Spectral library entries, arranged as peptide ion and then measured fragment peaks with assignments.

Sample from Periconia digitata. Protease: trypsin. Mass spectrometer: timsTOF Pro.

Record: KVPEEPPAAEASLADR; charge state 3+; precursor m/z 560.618
199.1110  7
325.2630  7
356.1380  19
361.1780  23 "y3"
372.1430  12
375.2170  7
424.7290  8 "b8²⁺"
454.2660  7 "b4"
466.2210  10
474.2640  18 "y4"
509.4970  11
546.2860  8
554.9520  16 "p-NH3³⁺"
562.2920  21
583.3040  61 "b5"
595.3000  18
632.3330  96 "y6"
633.2450  7
642.8250  8
654.3360  7
680.3580  36 "b6"
692.3150  10
693.3710  9
726.8410  20 "y14²⁺"
735.1660  8
743.3590  19 "y7-H2O"
761.3740  74 "y7"
814.4100  8 "y8-H2O"
821.3870  14
832.4140  54 "y8"
834.4080  9
848.4450  100 "b8"
903.4500  33 "y9"
919.4850  56 "b9"
1000.5020  25 "y10"
1048.5160  66 "b10"
1097.5420  46 "y11"
1119.5500  20 "b11"
1499.5980  8
1840.9470  8
ID confidence: near certain

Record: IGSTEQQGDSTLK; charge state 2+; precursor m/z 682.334
426.1870  1
467.1860  2
488.2310  2 "b5"
566.2670  1
578.7920  1
588.7790  2
597.2880  4 "y11²⁺"
599.2840  2
616.2860  2 "b6"
620.3170  4 "y6"
625.7910  4 "y12²⁺"
629.7680  1
631.2850  2
637.2530  2
661.2470  2
664.3430  3
672.8090  2
674.3270  4
726.3770  2
731.3640  3
742.3830  1
747.3690  2
750.3780  2
778.4060  1
834.4350  2
876.4320  5 "y8"
916.4000  1 "b9"
921.4610  3
962.4590  4
971.4100  1
988.4480  2 "y9-NH3"
1005.4650  6 "y9"
1030.4690  1
1076.5920  1
1101.5060  1
1106.5320  9 "y10"
1150.4910  1
1193.5500  2 "y11"
1346.6429  9
1363.6560  100 "p"
ID confidence: near certain